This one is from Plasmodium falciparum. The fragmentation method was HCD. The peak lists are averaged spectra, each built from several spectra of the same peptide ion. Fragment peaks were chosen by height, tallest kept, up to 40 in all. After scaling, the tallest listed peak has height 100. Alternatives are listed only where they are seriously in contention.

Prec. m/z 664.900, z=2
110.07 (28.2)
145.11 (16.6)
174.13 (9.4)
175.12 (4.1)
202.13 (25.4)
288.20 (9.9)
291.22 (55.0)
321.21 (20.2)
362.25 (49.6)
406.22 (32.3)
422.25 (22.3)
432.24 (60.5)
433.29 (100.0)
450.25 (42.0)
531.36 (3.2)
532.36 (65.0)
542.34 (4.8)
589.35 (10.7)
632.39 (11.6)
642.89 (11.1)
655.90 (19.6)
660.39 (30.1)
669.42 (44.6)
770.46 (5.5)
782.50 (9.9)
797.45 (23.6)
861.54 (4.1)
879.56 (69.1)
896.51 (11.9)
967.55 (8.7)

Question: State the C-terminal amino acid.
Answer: K = lysine.

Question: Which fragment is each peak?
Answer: 110.07 Imm-H, 145.11 intact tag, 174.13 a(1)+, 202.13 b(1)+, 291.22 y(1)+, 321.21 a(2)+, 362.25 y(2)+, 422.25 a(3)+, 432.24 b(3)-H2O+, 433.29 y(3)+, 450.25 b(3)+, 532.36 y(4)+, 589.35 PLHVAA internal, 632.39 a(5)+, 655.90 precursor-H2O++, 660.39 b(5)+, 669.42 y(5)+, 782.50 y(6)+, 797.45 b(6)+, 879.56 y(7)+, 896.51 b(7)+, 967.55 b(8)+

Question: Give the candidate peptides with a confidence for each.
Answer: [+144.1021]-GFTPLHVAAK[+144.1021]
Probability: 99%

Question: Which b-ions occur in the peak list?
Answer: b1, b3, b5, b6, b7 and b8.